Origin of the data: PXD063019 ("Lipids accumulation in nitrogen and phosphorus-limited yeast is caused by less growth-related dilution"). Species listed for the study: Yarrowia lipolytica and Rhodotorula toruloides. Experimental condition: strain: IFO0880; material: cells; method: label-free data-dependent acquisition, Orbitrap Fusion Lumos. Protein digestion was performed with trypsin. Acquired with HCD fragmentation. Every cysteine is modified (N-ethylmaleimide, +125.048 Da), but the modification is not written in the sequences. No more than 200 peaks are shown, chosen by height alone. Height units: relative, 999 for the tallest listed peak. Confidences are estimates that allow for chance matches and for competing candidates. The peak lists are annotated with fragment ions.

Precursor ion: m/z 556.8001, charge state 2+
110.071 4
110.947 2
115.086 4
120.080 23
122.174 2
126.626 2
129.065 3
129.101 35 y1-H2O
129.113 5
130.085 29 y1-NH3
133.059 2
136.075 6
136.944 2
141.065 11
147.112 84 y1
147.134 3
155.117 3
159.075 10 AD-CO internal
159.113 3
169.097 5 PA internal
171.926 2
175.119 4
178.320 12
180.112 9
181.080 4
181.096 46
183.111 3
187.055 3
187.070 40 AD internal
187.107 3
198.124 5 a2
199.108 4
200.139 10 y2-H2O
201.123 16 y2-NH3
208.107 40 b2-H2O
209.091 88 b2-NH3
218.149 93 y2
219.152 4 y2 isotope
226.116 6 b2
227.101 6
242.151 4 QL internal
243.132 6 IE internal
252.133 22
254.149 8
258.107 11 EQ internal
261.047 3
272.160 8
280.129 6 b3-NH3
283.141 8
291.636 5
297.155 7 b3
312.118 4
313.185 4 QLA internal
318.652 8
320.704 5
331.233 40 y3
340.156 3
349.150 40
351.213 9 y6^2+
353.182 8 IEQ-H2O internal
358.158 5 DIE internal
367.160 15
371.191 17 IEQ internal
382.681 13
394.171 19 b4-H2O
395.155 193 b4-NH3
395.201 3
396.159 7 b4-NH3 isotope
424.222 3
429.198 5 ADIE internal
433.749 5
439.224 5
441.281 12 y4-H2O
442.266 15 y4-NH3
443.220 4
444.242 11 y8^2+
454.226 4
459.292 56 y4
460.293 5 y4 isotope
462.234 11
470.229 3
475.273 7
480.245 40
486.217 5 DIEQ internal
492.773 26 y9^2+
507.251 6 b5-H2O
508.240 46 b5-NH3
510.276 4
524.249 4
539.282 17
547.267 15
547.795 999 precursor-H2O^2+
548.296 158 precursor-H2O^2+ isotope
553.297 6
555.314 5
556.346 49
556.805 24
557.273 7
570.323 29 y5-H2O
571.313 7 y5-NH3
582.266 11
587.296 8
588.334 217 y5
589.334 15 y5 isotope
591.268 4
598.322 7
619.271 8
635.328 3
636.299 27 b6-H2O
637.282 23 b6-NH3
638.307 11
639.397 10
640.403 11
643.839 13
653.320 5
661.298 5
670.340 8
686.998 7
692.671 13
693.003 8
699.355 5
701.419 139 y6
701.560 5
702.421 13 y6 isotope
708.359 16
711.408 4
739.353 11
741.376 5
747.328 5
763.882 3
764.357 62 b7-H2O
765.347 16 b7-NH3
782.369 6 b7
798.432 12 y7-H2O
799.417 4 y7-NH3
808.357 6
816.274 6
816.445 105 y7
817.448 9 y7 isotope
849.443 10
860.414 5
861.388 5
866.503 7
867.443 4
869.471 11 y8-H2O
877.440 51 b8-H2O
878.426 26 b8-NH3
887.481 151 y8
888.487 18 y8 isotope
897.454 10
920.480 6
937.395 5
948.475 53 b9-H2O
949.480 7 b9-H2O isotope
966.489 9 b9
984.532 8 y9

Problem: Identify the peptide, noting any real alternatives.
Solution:
1) QPADIEQLAK	99%

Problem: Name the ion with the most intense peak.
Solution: The ion precursor-H2O^2+ gives the peak at m/z 547.795; it corresponds to the whole peptide after loss of water.